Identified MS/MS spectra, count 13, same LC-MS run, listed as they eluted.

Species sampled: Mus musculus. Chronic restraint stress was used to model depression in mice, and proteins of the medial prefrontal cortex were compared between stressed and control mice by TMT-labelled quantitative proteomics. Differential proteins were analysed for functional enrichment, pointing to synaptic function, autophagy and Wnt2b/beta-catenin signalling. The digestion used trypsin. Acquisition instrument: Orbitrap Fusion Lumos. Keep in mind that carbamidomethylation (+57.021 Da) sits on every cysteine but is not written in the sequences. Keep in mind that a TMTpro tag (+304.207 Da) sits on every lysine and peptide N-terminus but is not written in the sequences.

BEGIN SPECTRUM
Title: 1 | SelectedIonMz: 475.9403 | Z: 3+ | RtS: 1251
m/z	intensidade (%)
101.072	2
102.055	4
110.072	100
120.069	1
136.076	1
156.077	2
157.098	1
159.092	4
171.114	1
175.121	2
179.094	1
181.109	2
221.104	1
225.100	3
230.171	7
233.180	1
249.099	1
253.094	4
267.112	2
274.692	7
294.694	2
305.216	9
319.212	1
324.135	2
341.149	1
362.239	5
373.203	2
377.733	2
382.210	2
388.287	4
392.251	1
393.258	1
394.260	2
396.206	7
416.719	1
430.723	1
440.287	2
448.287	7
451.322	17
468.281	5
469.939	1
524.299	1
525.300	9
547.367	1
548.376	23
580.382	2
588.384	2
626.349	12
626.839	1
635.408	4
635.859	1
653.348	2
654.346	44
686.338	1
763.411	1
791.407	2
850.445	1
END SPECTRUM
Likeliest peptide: YGEHSPK
Posterior probability: 99%
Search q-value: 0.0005 | Organism: Mus musculus
Peak assignments: 451.322: y1, 548.376: y2, 274.692: y2²⁺, 635.408: y3, 468.281: b1, 525.300: b2, 654.346: b3, 791.407: b4, 396.206: b4²⁺, 377.733: y4-H2O²⁺, 440.287: a1, 626.349: a3, 763.411: a4, 469.939: precursor-H2O³⁺, 225.100: int. HS, 249.099: int. EH-H2O, 267.112: int. EH, 324.135: int. GEH, 102.055: imm. E, 110.072: imm. H, 136.076: imm. Y, 305.216: tag ion

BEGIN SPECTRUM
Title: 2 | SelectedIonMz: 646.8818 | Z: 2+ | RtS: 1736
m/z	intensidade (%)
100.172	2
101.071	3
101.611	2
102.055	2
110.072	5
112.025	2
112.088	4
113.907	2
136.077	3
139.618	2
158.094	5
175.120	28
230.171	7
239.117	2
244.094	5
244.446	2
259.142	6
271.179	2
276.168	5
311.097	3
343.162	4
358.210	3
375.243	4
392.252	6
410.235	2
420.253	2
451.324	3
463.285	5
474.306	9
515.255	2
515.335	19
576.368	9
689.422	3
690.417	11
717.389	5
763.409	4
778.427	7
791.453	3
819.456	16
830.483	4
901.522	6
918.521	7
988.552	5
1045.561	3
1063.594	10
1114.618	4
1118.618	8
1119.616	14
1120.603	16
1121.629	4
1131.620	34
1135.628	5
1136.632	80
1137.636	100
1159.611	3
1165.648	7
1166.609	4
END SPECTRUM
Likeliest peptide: SAINEVVTR
Posterior probability: 99%
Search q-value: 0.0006 | Organism: Mus musculus
Peak assignments: 175.120: y1, 276.168: y2, 474.306: y4, 717.389: y6, 830.483: y7, 901.522: y8, 392.252: b1, 463.285: b2, 576.368: b3, 690.417: b4, 819.456: b5, 918.521: b6, 1118.618: b8, 158.094: y1-NH3, 259.142: y2-NH3, 358.210: y3-NH3, 343.162: int. NEV, 102.055: imm. E, 112.088: imm. R-NH3

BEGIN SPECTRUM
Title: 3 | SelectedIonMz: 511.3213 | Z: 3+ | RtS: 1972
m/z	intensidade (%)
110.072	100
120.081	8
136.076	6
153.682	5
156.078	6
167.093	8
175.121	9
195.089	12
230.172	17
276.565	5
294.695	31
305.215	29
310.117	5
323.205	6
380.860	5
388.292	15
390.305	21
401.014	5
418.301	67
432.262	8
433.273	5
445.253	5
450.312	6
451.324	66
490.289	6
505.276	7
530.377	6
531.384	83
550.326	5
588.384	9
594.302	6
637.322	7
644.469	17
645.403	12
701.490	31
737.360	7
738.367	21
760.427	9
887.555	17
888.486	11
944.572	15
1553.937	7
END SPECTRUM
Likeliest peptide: LLIGADGHK
Posterior probability: 99%
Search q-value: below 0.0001 | Organism: Mus musculus
Peak assignments: 451.324: y1, 588.384: y2, 294.695: y2²⁺, 645.403: y3, 323.205: y3²⁺, 760.427: y4, 888.486: y6, 418.301: b1, 531.384: b2, 644.469: b3, 701.490: b4, 887.555: b6, 944.572: b7, 390.305: a1, 167.093: int. GH-CO, 195.089: int. GH, 310.117: int. DGH, 110.072: imm. H, 305.215: tag ion

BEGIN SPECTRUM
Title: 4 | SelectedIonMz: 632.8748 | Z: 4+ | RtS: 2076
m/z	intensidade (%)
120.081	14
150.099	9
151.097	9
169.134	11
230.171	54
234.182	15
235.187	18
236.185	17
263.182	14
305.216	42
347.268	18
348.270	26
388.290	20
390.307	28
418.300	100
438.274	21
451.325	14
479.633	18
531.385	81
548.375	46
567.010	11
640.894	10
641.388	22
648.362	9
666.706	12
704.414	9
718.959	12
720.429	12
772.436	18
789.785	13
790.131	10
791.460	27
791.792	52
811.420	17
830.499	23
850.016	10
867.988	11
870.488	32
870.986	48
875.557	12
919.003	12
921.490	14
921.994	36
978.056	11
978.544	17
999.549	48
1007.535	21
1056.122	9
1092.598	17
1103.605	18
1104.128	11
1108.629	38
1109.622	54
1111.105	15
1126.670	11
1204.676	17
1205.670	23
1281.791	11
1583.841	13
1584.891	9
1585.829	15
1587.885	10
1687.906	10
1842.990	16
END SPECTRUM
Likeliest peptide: LLPSDFDKEGNRPK
Posterior probability: 99%
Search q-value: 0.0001 | Organism: Mus musculus
Peak assignments: 451.325: y1, 548.375: y2, 875.557: y5, 438.274: y5²⁺, 718.959: y7²⁺, 479.633: y7³⁺, 567.010: y9³⁺, 999.549: y12²⁺, 666.706: y12³⁺, 418.300: b1, 531.385: b2, 830.499: b5, 1092.598: b7, 390.307: a1, 120.081: imm. F, 305.216: tag ion

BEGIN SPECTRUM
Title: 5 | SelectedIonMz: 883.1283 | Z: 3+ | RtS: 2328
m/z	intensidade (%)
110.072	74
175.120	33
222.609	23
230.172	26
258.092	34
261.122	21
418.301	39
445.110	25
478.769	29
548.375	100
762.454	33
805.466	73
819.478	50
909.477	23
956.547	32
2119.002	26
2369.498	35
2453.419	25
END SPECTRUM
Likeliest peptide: LLACGHPCIGLCGEPCPK
Posterior probability: 90%
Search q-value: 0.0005 | Organism: Mus musculus
Peak assignments: 548.375: y2, 805.466: y4, 418.301: b1, 762.454: b4, 819.478: b5, 956.547: b6, 478.769: b6²⁺, 258.092: int. PC, 110.072: imm. H

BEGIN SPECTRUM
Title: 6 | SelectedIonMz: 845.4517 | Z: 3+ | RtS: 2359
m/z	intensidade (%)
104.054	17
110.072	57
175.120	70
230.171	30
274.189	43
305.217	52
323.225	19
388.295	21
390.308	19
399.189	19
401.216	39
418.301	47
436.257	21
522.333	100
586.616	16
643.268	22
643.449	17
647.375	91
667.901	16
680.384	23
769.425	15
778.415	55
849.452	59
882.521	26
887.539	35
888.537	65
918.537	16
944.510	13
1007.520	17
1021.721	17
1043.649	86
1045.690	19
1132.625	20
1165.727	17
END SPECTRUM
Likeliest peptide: LGGDMAPSVDEDPLKPER
Posterior probability: 90%
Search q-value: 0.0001 | Organism: Mus musculus
Peak assignments: 175.120: y1, 401.216: y3, 1043.649: y6, 522.333: y6²⁺, 944.510: y14²⁺, 418.301: b1, 647.375: b4, 778.415: b5, 849.452: b6, 390.308: a1, 399.189: int. PSVD, 643.449: int. PLK, 104.054: imm. M, 305.217: tag ion

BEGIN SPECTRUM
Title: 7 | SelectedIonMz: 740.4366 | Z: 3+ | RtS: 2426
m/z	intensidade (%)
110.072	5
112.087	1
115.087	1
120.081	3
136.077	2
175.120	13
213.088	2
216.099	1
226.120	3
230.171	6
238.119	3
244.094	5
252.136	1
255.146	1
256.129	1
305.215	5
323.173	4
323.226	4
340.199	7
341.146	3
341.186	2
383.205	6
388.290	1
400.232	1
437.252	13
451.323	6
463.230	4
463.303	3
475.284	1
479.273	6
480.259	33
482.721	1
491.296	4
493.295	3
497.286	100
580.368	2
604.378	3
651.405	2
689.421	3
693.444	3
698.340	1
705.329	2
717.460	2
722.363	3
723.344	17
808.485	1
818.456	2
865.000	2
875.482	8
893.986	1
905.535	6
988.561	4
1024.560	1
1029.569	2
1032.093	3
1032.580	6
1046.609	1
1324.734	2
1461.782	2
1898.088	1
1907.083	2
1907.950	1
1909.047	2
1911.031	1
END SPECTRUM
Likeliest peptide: WLIGGGREPQGLAEK
Posterior probability: 90%
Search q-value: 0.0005 | Organism: Mus musculus
Peak assignments: 451.323: y1, 580.368: y2, 651.405: y3, 475.284: y6²⁺, 1046.609: y7, 865.000: y14²⁺, 491.296: b1, 604.378: b2, 717.460: b3, 463.303: a1, 112.087: imm. R-NH3, 305.215: tag ion
Likely co-fragmented peptide: TSPVEGLPGTAPDLEK/3 at m/z 740.42, with 493.295: b2, 689.421: b4, 693.444: y3, 818.456: b5, 875.482: b6, 988.561: b7

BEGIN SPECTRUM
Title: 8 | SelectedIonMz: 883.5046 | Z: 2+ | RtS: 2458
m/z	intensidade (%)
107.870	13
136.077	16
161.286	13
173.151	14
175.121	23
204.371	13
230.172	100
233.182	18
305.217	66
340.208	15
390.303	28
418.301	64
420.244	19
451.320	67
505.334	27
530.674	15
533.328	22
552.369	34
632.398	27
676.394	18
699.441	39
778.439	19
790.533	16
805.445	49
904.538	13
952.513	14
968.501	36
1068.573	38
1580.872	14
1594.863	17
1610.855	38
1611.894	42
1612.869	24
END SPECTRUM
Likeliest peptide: LSGNEYVFTK
Posterior probability: 99%
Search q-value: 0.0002 | Organism: Mus musculus
Peak assignments: 451.320: y1, 552.369: y2, 699.441: y3, 418.301: b1, 505.334: b2, 676.394: b4, 805.445: b5, 968.501: b6, 390.303: a1, 136.077: imm. Y, 305.217: tag ion

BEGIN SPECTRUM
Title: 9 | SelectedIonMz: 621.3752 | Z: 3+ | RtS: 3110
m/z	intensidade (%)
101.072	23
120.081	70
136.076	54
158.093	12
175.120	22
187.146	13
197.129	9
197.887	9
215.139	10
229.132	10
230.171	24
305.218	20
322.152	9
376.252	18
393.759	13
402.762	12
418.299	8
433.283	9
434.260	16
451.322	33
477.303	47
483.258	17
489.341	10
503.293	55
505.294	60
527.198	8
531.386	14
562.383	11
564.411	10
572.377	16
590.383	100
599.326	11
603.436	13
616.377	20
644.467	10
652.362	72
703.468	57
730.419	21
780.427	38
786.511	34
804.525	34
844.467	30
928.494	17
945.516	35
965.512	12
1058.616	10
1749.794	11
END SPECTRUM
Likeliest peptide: ATLITITNNIGSIAR
Posterior probability: 99%
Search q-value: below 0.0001 | Organism: Mus musculus
Peak assignments: 175.120: y1, 503.293: y5, 616.377: y6, 730.419: y7, 844.467: y8, 945.516: y9, 1058.616: y10, 376.252: b1, 477.303: b2, 590.383: b3, 703.468: b4, 804.525: b5, 158.093: y1-NH3, 229.132: y2-NH3, 928.494: y9-NH3, 572.377: b3-H2O, 786.511: b5-H2O, 562.383: a3, 187.146: int. TL-CO, 197.129: int. TL-H2O, 215.139: int. TL, 305.218: tag ion

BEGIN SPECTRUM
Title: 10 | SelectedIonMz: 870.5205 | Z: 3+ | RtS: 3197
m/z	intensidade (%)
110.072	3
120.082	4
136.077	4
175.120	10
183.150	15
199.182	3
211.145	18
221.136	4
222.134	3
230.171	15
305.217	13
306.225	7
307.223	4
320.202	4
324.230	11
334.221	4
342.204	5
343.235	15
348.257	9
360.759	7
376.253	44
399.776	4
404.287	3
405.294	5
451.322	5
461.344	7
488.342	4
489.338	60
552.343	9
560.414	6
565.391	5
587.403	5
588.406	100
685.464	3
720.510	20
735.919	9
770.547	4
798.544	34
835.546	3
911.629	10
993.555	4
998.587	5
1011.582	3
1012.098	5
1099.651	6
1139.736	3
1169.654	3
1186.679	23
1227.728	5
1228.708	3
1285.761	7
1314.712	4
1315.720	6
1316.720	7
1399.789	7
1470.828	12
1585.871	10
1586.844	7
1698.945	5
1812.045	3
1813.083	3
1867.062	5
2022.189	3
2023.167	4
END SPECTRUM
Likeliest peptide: AIVPILLDANVSTYDKIR
Posterior probability: 90%
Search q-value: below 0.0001 | Organism: Mus musculus
Peak assignments: 175.120: y1, 720.510: y3, 360.759: y3²⁺, 835.546: y4, 998.587: y5, 1099.651: y6, 1186.679: y7, 1285.761: y8, 1399.789: y9, 1470.828: y10, 735.919: y10²⁺, 1585.871: y11, 1698.945: y12, 1812.045: y13, 2022.189: y15, 1011.582: y15²⁺, 376.253: b1, 489.338: b2, 588.406: b3, 685.464: b4, 798.544: b5, 911.629: b6, 1139.736: b8, 1169.654: y7-NH3, 348.257: a1, 461.344: a2, 560.414: a3, 770.547: a5, 183.150: int. PI-CO, 211.145: int. PI, 324.230: int. PIL, 342.204: int. LLD, 552.343: int. PILLD, 136.077: imm. Y, 305.217: tag ion

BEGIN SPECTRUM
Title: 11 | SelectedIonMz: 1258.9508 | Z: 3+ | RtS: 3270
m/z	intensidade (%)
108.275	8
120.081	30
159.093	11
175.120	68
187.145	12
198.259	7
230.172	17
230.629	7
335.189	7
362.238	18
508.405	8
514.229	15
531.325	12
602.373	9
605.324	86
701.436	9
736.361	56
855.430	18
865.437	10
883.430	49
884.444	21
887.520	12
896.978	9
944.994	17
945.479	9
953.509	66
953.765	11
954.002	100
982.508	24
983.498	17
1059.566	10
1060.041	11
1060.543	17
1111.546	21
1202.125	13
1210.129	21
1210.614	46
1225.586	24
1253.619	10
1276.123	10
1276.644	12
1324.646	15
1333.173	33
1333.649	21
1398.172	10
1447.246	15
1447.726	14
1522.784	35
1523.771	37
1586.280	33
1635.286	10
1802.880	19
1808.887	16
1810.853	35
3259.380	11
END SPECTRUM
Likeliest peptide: GGADMFVENMPGFPDNIRPSSSGGYWVAAATIR
Posterior probability: 90%
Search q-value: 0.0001 | Organism: Mus musculus
Peak assignments: 175.120: y1, 531.325: y5, 602.373: y6, 701.436: y7, 887.520: y8, 1522.784: y15, 953.509: y18²⁺, 1210.129: y23²⁺, 362.238: b1, 605.324: b4, 736.361: b5, 883.430: b6, 982.508: b7, 1111.546: b8, 1225.586: b9, 944.994: y18-NH3²⁺, 1253.619: b21-H2O²⁺, 514.229: int. PGFPD, 120.081: imm. F, 159.093: imm. W, 954.002: y18²⁺+i

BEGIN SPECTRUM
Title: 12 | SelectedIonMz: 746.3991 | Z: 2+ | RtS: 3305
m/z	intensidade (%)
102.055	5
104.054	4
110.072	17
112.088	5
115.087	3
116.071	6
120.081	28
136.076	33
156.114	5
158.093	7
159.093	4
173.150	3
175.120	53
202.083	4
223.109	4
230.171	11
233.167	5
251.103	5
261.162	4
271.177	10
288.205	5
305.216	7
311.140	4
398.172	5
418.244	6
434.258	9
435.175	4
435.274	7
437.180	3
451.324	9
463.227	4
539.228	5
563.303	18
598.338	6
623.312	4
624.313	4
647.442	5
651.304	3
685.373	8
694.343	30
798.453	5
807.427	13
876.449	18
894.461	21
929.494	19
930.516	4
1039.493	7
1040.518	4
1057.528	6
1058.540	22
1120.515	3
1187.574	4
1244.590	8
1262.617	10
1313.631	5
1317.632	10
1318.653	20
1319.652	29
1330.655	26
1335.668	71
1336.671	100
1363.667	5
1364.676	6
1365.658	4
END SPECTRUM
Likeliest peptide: EEMISYFLR
Posterior probability: 99%
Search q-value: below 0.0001 | Organism: Mus musculus
Peak assignments: 175.120: y1, 288.205: y2, 435.274: y3, 598.338: y4, 685.373: y5, 798.453: y6, 929.494: y7, 1058.540: y8, 434.258: b1, 563.303: b2, 694.343: b3, 807.427: b4, 894.461: b5, 1057.528: b6, 158.093: y1-NH3, 271.177: y2-NH3, 418.244: y3-NH3, 1040.518: y8-H2O, 876.449: b5-H2O, 223.109: int. SY-CO, 233.167: int. FL-CO, 251.103: int. SY, 261.162: int. FL, 311.140: int. YF, 398.172: int. SYF, 102.055: imm. E, 104.054: imm. M, 112.088: imm. R-NH3, 120.081: imm. F, 136.076: imm. Y, 305.216: tag ion

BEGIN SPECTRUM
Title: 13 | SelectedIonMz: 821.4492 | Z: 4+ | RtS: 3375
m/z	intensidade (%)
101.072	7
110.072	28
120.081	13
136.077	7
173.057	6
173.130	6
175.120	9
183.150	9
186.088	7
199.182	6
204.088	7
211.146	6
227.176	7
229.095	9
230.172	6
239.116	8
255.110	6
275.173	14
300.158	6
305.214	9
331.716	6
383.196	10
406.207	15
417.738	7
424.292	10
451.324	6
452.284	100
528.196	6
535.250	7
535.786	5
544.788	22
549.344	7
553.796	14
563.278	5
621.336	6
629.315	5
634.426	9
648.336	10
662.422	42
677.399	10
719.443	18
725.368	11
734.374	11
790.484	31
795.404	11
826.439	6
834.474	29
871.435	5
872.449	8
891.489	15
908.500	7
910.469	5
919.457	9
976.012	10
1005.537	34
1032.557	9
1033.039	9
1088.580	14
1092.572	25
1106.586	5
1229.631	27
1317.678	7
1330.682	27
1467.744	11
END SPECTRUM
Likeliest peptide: FPLGDGQSLLLADALHTHSPLFLEGSSR
Posterior probability: 99%
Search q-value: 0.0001 | Organism: Mus musculus
Peak assignments: 175.120: y1, 406.207: y4, 535.250: y5, 648.336: y6, 795.404: y7, 908.500: y8, 1005.537: y9, 1092.572: y10, 1229.631: y11, 1330.682: y12, 1467.744: y13, 734.374: y13²⁺, 826.439: y15²⁺, 919.457: y17²⁺, 976.012: y18²⁺, 1032.557: y19²⁺, 452.284: b1, 549.344: b2, 662.422: b3, 719.443: b4, 834.474: b5, 891.489: b6, 1106.586: b8, 725.368: y13-H2O²⁺, 910.469: y17-H2O²⁺, 1088.580: b8-H2O, 424.292: a1, 634.426: a3, 173.057: int. GD, 183.150: int. PL-CO, 186.088: int. GQ, 199.182: int. LL-CO, 211.146: int. PL, 227.176: int. LL, 239.116: int. HT, 300.158: int. LAD, 383.196: int. PLGD, 101.072: imm. Q, 110.072: imm. H, 120.081: imm. F, 305.214: tag ion